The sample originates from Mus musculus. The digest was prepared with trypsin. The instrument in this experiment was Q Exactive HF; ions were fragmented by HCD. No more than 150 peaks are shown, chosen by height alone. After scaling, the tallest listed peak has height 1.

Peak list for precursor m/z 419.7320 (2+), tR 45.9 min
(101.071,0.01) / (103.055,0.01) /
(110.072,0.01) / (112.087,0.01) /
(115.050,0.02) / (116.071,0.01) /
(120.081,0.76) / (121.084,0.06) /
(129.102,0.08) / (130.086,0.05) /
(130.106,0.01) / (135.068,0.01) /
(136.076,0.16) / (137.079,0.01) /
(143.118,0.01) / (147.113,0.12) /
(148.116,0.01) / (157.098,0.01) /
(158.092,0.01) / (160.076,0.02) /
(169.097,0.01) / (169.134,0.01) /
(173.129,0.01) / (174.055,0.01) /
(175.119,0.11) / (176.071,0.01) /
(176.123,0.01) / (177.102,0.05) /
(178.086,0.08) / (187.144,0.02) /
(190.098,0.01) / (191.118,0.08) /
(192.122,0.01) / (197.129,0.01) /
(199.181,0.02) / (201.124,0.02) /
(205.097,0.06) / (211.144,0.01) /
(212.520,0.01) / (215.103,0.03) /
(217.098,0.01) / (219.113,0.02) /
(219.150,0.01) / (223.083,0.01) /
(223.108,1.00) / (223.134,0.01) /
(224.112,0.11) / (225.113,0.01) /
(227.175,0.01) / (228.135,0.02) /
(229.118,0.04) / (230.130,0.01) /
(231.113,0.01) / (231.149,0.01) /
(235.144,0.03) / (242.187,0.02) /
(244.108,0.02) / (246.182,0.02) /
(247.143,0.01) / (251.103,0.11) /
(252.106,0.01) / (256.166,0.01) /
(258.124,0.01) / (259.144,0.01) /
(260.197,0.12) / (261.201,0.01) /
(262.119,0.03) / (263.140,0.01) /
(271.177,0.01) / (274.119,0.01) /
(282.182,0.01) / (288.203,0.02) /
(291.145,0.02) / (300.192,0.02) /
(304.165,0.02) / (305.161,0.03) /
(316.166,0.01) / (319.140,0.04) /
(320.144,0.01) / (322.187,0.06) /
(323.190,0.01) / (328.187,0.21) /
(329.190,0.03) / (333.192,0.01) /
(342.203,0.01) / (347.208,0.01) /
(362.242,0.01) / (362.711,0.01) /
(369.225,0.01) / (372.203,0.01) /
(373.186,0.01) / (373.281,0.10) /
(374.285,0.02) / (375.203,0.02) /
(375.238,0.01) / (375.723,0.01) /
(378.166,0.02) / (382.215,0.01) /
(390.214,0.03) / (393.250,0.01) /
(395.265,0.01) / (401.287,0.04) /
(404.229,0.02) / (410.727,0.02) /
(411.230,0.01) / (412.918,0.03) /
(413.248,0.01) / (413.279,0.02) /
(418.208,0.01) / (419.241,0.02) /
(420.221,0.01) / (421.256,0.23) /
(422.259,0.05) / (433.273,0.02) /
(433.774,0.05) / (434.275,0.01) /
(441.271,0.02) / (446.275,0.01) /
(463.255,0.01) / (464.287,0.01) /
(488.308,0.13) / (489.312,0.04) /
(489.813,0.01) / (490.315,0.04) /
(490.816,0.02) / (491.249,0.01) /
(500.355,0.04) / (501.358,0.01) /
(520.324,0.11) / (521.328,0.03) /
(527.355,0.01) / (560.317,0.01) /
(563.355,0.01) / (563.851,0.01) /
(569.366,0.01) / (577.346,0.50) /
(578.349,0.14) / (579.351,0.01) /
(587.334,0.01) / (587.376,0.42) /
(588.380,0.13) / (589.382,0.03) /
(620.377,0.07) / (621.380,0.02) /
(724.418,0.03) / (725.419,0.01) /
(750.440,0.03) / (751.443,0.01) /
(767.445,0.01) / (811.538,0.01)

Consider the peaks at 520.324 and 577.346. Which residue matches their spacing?
The difference is 57.022, which corresponds to glycine (G), residue mass 57.021.

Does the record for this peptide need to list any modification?
No, there is none to report.

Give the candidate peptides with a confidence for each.
GGFGVVFR (near certain)

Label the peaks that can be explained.
112.087 (imm R-NH3), 115.050 (b2+), 120.081 (imm F), 121.084 (imm F isotope), 158.092 (y1-NH3+), 175.119 (y1+), 176.123 (y1+ isotope), 244.108 (b3-H2O+), 256.166 (int GVV), 262.119 (b3+), 291.145 (a4+), 304.165 (int FGV), 305.161 (y2-NH3+), 319.140 (b4+), 320.144 (b4+ isotope), 322.187 (y2+), 323.190 (y2+ isotope), 362.711 (y6++), 404.229 (y3-NH3+), 410.727 (prec-H2O++), 411.230 (prec-H2O++ isotope), 520.324 (y4+), 521.328 (y4+ isotope), 560.317 (y5-NH3+), 577.346 (y5+), 578.349 (y5+ isotope), 579.351 (y5+ 2nd isotope), 724.418 (y6+), 725.419 (y6+ isotope)
Likely also present: SYVDLLK [z=2] - 147.113 (y1+), 251.103 (b2+), 260.197 (y2+), 373.281 (y3+), 488.308 (y4+), 587.376 (y5+), 750.440 (y6+)